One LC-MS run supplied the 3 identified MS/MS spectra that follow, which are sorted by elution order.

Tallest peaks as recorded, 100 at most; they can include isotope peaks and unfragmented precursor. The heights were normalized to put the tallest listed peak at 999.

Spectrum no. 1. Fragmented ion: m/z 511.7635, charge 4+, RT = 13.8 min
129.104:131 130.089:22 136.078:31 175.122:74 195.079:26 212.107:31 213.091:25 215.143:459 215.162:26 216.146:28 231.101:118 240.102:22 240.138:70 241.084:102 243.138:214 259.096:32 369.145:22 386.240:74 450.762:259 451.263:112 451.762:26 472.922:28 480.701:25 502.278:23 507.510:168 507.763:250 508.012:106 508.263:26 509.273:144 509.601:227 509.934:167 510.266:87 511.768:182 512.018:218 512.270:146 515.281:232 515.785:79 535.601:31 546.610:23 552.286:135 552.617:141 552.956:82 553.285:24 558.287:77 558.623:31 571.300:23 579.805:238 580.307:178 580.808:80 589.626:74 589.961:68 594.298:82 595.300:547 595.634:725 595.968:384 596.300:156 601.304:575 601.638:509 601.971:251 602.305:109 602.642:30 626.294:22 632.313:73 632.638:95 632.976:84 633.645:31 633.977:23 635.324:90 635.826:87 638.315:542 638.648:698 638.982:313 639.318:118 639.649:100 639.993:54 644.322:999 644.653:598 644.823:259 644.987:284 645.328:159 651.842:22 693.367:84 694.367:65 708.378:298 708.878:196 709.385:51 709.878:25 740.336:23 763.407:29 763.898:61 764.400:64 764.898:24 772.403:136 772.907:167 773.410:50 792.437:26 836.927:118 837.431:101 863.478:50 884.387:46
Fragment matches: 450.762 = y7 2+; 515.281 = y8 2+; 579.805 = y9 2+; 644.322 = y10 2+; 708.378 = y11 2+; 772.403 = y12 2+; 836.927 = y13 2+; 558.287 = y13 3+; 601.304 = y14 3+; 243.138 = b2; 571.300 = y9-NH3 2+; 635.324 = y10-H2O 2+; 763.407 = y12-H2O 2+; 763.898 = y12-NH3 2+; 740.336 = b6-NH3; 215.143 = a2; 507.510 = precursor-NH3 4+; 216.146 = a2 13C; 451.263 = y7 2+ 13C; 451.762 = y7 2+ 13C2; 507.763 = precursor-NH3 4+ 13C; 508.012 = precursor-NH3 4+ 13C2; 508.263 = precursor-NH3 4+ 13C3; 515.785 = y8 2+ 13C; 558.623 = y13 3+ 13C; 580.307 = y9 2+ 13C; 580.808 = y9 2+ 13C2; 601.638 = y14 3+ 13C; 601.971 = y14 3+ 13C2; 602.305 = y14 3+ 13C3; 635.826 = y10-H2O 2+ 13C; 644.823 = y10 2+ 13C; 645.328 = y10 2+ 13C2; 708.878 = y11 2+ 13C; 709.385 = y11 2+ 13C2; 764.400 = y12-NH3 2+ 13C; 764.898 = y12-NH3 2+ 13C2; 772.907 = y12 2+ 13C; 773.410 = y12 2+ 13C2; 837.431 = y13 2+ 13C
First choice: Q[+0.9840]IEEQKEEEKIREQQV (prob. 85%); or QIEEQKEEEKIREQQV selected as M+1 (prob. 10%)
The extra dalton could be deamidation or an isotope peak.

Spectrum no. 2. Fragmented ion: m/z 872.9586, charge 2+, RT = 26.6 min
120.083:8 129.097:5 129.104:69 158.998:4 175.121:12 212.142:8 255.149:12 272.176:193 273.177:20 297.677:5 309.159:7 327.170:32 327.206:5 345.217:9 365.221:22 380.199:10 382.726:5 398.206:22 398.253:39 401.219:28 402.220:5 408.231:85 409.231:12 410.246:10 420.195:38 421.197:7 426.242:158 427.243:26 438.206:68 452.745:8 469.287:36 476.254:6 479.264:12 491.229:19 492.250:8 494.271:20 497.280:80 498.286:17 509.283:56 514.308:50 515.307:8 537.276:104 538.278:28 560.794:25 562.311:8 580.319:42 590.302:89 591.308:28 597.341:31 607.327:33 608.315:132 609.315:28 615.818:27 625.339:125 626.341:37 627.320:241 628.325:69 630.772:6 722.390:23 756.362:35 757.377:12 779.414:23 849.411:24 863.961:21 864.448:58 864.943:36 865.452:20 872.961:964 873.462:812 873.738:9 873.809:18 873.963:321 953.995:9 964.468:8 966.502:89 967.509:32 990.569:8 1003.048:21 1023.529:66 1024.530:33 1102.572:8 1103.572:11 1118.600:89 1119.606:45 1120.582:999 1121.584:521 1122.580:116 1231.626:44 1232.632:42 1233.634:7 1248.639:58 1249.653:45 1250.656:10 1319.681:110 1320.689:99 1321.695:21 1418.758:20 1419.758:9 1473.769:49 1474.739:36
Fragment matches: 175.121 = y1; 272.176 = y2; 401.219 = y3; 627.320 = y5; 756.362 = y6; 966.502 = y8; 1023.529 = y9; 1120.582 = y10; 560.794 = y10 2+; 1248.639 = y11; 1319.681 = y12; 1418.758 = y13; 426.242 = b4; 497.280 = b5; 625.339 = b6; 722.390 = b7; 779.414 = b8; 1118.600 = b11; 1473.769 = b14; 255.149 = y2-NH3; 1102.572 = y10-H2O; 1103.572 = y10-NH3; 1231.626 = y11-NH3; 615.818 = y11-H2O 2+; 408.231 = b4-H2O; 607.327 = b6-H2O; 608.315 = b6-NH3; 398.253 = a4; 863.961 = precursor-H2O 2+; 864.448 = precursor-NH3 2+; 872.961 = precursor 2+; 365.221 = internal-PGPL; 380.199 = internal-QPGP; 494.271 = internal-PGPLE; 273.177 = y2 13C; 402.220 = y3 13C; 409.231 = b4-H2O 13C; 427.243 = b4 13C; 498.286 = b5 13C; 609.315 = b6-NH3 13C; 626.341 = b6 13C; 628.325 = y5 13C; 864.943 = precursor-NH3 2+ 13C; 865.452 = precursor-NH3 2+ 13C2; 873.462 = precursor 2+ 13C; 873.963 = precursor 2+ 13C2; 967.509 = y8 13C; 1024.530 = y9 13C; 1119.606 = b11 13C; 1121.584 = y10 13C; 1122.580 = y10 13C2; 1232.632 = y11-NH3 13C; 1233.634 = y11-NH3 13C2; 1320.689 = y12 13C; 1321.695 = y12 13C2; 1419.758 = y13 13C
First choice: [+42.0106]-AGRVAQPGPLEPEEPR (prob. 99%)

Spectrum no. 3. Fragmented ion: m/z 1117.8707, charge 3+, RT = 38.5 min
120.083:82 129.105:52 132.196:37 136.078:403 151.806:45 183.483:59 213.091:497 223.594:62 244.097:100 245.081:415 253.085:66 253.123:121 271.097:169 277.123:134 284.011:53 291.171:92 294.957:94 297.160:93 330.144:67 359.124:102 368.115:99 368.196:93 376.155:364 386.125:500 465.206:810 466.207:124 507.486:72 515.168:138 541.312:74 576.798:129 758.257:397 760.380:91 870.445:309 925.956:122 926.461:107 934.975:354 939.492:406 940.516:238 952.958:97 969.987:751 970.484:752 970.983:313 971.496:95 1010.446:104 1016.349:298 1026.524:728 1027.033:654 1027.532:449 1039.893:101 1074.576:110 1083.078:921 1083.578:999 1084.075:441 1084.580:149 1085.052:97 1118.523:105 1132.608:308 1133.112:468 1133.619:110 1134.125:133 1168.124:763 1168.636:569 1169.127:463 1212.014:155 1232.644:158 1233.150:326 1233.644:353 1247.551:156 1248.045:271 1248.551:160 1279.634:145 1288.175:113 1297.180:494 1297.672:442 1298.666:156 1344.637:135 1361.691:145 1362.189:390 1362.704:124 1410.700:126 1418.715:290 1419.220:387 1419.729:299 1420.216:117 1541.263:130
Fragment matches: 291.171 = y3; 541.312 = y5; 939.492 = y9; 870.445 = y16 2+; 969.987 = y18 2+; 1026.524 = y19 2+; 1083.078 = y20 2+; 1132.608 = y21 2+; 1168.124 = y22 2+; 1232.644 = y23 2+; 1297.180 = y24 2+; 1361.691 = y25 2+; 1418.715 = y26 2+; 129.105 = y1-H2O; 925.956 = y17-NH3 2+; 1288.175 = y24-H2O 2+; 359.124 = internal-DEN; 926.461 = y17-NH3 2+ 13C; 970.484 = y18 2+ 13C; 970.983 = y18 2+ 13C2; 1027.033 = y19 2+ 13C; 1027.532 = y19 2+ 13C2; 1083.578 = y20 2+ 13C; 1084.075 = y20 2+ 13C2; 1084.580 = y20 2+ 13C3; 1133.112 = y21 2+ 13C; 1133.619 = y21 2+ 13C2; 1134.125 = y21 2+ 13C3; 1233.150 = y23 2+ 13C; 1233.644 = y23 2+ 13C2; 1297.672 = y24 2+ 13C; 1362.189 = y25 2+ 13C; 1419.220 = y26 2+ 13C; 1419.729 = y26 2+ 13C2
First choice: AEADENEEEAVILAQEEEGVEKPAETHLSGK (prob. 90%)

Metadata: The sample comes from Homo sapiens. The data were collected using HCD fragmentation.